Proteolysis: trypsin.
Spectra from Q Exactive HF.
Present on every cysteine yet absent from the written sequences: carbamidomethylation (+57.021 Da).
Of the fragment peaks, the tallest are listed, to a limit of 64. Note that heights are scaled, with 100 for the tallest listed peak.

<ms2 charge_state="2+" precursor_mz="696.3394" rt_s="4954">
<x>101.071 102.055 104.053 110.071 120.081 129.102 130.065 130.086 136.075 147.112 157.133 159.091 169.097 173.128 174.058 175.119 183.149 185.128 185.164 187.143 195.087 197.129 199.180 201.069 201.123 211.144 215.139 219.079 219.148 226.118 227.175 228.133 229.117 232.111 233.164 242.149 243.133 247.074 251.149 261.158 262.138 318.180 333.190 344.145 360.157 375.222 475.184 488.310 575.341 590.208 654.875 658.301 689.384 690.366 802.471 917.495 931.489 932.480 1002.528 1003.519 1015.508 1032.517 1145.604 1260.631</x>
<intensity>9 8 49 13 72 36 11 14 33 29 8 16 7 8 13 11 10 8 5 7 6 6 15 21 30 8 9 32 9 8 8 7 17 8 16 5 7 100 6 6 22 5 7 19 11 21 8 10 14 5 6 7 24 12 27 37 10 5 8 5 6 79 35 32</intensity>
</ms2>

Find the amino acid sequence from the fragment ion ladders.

Precursor m/z 696.3394, charge 2+, neutral mass 1390.664 Da.

y ladder from the C-terminus, baseline water + proton = 19.018:
y1 147.112: +128.094 = K
y2 262.138: +115.026 = D
y3 375.222: +113.084 = L/I
y4 488.310: +113.088 = L/I
y5 575.341: +87.031 = S
y6 689.384: +114.043 = N
y7 802.471: +113.087 = L/I
y8 917.495: +115.024 = D
y9 1032.517: +115.022 = D
y10 1145.604: +113.087 = L/I
y11 1260.631: +115.027 = D
Taking the last y ion from MH+ leaves 131.04 = M

b series from the N-terminal end, starting value H+ (1.007):
b2 247.074: +246.067 = a gap (could be D + M, in either order)
b3 360.157: +113.083 = L/I
b4 475.184: +115.027 = D
b5 590.208: +115.024 = D

MDIDDLNSLLDK matches; calculated mass 1390.665 Da. The masses do not tell L from I, so that choice is not read from the ladders.

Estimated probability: 0.99
Labelled peaks: 104.05: Imm-M, 129.10: y1-H2O, 130.09: y1-NH3, 147.11: y1, 173.13: int(SL-CO), 199.18: int(LL-CO), 201.12: int(SL), 219.08: a2, 227.18: int(LL), 228.13: int(LN), 229.12: int(DI), 247.07: b2, 262.14: y2, 344.15: int(DID), 360.16: b3, 375.22: y3, 475.18: b4, 488.31: y4, 575.34: y5, 590.21: b5, 689.38: y6, 802.47: y7, 917.50: y8, 1015.51: y9-NH3, 1032.52: y9, 1145.60: y10, 1260.63: y11